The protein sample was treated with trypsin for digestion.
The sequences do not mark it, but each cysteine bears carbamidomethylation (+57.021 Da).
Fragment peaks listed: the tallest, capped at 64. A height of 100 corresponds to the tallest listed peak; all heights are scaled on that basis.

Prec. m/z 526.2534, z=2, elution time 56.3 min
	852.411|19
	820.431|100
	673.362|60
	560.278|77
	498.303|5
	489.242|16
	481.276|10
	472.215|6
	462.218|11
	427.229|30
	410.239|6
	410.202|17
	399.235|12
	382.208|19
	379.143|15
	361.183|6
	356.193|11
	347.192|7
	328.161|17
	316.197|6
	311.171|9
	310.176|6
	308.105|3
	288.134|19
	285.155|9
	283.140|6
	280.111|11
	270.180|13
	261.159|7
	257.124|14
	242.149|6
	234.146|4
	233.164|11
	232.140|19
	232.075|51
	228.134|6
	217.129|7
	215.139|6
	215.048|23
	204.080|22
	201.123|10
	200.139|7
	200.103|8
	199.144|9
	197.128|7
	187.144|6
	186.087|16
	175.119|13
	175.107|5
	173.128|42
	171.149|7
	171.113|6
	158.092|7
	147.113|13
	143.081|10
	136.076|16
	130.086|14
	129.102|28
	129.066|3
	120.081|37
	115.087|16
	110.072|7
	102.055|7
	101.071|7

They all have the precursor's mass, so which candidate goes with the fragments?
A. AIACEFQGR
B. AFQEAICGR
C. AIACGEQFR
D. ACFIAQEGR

Candidate D.

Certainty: 99%
Peak assignments: imm. Q 101.07 | imm. E 102.06 | imm. F 120.08 | y1-NH3 158.09 | y1 175.12 | AQ internal 200.10 | a2 204.08 | b2 232.08 | y2 232.14 | FI-CO internal 233.16 | FI internal 261.16 | CF-CO internal 280.11 | CF internal 308.11 | y3 361.18 | b3 379.14 | y4-NH3 472.22 | y4 489.24 | y5 560.28 | y6 673.36 | y7 820.43